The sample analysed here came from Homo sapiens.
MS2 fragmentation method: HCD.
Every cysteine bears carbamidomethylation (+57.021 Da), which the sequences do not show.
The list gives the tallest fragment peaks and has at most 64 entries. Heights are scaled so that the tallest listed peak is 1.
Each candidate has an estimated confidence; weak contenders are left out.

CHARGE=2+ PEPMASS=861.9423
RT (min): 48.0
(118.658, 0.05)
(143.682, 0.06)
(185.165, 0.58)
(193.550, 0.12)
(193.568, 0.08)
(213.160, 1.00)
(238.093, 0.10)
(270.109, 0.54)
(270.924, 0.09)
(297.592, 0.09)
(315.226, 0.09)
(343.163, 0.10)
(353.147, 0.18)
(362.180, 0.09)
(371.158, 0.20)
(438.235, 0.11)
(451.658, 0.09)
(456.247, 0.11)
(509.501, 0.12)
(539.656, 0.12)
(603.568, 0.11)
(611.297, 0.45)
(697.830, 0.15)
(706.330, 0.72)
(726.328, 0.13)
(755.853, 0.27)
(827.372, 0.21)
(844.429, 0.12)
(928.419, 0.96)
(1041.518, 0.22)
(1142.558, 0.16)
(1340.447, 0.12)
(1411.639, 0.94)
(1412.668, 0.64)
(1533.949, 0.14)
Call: LVVPGDTITTDTGFMR [confident, 99%]
Mods: none; Formula: C75H123N19O25S; Precursor error: +2.5 ppm; Share of listed intensity explained: 70%; Cleavages seen: 8 of 15; Protein: Exosome complex component RRP4 (EXOSC2, Q13868); Location: 26-41; Stretches of unproven order: L1-V2, P4-D6, T12-R16
Peak labels: y_5 (611.297), y_6 (726.328), y_7 (827.372), y_8 (928.419), y_9 (1041.518), y_10 (1142.558), y_13 (1411.639), y_13++ (706.330), y_14++ (755.853), b_2 (213.160), y_13-NH3++ (697.830), a_2 (185.165), internal-PGD (270.109), internal-PGDT (371.158)